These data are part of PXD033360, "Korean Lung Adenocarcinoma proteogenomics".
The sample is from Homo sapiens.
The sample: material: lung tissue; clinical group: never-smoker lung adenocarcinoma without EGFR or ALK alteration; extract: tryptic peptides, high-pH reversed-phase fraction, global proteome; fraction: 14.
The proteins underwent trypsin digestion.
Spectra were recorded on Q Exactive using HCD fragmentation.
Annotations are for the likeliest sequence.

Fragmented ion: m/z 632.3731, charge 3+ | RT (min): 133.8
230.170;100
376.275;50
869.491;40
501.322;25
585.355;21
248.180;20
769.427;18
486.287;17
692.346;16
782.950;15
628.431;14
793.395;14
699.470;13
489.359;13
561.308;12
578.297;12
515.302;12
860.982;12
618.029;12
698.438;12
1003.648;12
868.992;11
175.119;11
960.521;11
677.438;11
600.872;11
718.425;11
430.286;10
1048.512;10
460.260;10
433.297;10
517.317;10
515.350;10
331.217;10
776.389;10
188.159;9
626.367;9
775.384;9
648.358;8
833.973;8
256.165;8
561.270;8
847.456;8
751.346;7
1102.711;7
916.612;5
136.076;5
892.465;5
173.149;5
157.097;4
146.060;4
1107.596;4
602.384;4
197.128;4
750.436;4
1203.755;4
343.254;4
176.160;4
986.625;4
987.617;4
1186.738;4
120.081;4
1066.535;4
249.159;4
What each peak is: 376.275 = y1, 916.612 = y6, 1003.648 = y7, 1102.711 = y8, 1203.755 = y9, 602.384 = y9 2+, 718.425 = y11 2+, 782.950 = y12 2+, 331.217 = b1, 460.260 = b2, 561.308 = b3, 692.346 = b4, 793.395 = b5, 892.465 = b6, 1066.535 = b8, 515.350 = y2-NH3, 628.431 = y3-NH3, 699.470 = y4-NH3, 986.625 = y7-NH3, 1186.738 = y9-NH3, 775.384 = b5-H2O, 1048.512 = b8-H2O, 626.367 = prec-H2O 3+, 230.170 = cleaved tag
Proposed peptide: (+229.16)-TETMTVSSLAIRK(+229.16) (confidence 99%)
PTMs: a TMT 6/10/11-plex tag on the N-terminus and a TMT 6/10/11-plex tag on K13 | Chemical formula: C76[13C]8H149N19[15N]2O25S | Monoisotopic mass: 1894.0963 Da | Explained intensity: 46% | Bond coverage: 9 of 12 | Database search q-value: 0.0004 | Protein: Band 4.1-like protein 1 (EPB41L1, Q9H4G0) | Order not fixed by the main ion series: L9-R12